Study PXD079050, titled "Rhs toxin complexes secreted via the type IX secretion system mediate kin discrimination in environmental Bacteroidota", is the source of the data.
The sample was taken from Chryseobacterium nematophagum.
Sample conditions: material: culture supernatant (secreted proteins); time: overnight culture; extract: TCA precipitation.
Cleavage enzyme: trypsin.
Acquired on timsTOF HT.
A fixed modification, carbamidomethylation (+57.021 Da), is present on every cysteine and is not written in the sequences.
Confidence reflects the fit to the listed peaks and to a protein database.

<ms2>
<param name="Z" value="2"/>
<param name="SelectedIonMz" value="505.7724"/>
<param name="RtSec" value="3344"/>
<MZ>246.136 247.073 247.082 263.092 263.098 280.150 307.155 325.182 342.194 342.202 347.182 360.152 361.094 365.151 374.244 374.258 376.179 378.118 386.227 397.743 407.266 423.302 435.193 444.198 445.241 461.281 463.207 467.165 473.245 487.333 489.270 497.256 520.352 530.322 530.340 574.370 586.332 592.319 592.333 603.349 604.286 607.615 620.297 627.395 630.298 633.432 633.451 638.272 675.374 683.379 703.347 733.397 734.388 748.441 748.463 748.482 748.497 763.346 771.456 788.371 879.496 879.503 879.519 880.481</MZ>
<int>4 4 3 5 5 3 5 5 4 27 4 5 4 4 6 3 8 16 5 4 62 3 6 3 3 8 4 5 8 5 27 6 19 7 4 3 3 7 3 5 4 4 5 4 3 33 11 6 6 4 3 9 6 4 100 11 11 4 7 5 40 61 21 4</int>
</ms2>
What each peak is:
| m/z | ion |
|---|---|
| 263.092 | b2 |
| 342.202 | internal-DLI |
| 374.244 | internal-LIF |
| 378.118 | b3 |
| 407.266 | y3 |
| 473.245 | internal-MDLI |
| 487.333 | internal-LIFL |
| 489.270 | internal-DLIF |
| 497.256 | parent-NH3++ |
| 520.352 | y4 |
| 604.286 | b5 |
| 633.432 | y5 |
| 748.463 | y6 |
| 879.503 | y7 |
Peptide matches:
* MMDLIFLK (prob. 99%)
Mods: none
Formula: C47H79N9O11S2
Calculated monoisotopic mass: 1009.5340 Da
Bonds covered: 5 of 7